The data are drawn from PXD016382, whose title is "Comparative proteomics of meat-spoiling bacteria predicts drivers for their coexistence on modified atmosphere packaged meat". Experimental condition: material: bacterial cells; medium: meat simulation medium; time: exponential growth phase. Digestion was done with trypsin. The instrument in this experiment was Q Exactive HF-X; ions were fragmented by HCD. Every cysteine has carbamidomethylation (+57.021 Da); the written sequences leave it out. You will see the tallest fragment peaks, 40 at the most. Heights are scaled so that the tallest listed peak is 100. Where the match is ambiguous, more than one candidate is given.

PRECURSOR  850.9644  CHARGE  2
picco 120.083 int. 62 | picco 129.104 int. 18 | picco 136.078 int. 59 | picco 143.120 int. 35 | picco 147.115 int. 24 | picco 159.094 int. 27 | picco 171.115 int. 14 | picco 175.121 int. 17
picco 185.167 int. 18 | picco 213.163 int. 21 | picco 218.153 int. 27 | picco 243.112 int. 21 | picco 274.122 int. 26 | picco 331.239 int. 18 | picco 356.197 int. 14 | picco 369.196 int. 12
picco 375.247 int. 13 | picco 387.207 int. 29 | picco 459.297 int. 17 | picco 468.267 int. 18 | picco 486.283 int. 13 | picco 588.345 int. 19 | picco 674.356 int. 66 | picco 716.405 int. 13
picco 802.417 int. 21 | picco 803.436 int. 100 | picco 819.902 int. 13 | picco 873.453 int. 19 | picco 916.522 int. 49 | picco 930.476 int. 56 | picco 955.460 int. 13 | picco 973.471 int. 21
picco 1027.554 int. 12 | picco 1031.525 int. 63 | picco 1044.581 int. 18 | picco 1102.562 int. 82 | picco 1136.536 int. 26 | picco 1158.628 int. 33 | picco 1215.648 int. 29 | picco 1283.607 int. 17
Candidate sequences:
1. VLSWLATGAQPSDTVR: 99%
Modifications: none | Formula: C75H121N21O24 | Monoisotopic mass: 1699.8893 Da | Error: +14.6 ppm | Intensity explained: 42% | Cleavages seen: 9 of 15 | From protein: Small ribosomal subunit protein bS16 (rpsP, A0A2R8A0L3) | Residues: 56-71 | Stretches of unproven order: V1-L2, S3-W4, P11-V15
Peak annotations: 159.094: imm(W) | 175.121: y1 | 185.167: a2 | 213.163: b2 | 369.196: internal LSW-H2O | 387.207: internal LSW | 468.267: b4-H2O | 486.283: b4 | 674.356: y6 | 802.417: y7 | 873.453: y8 | 930.476: y9 | 1031.525: y10 | 1102.562: y11 | 1215.648: y12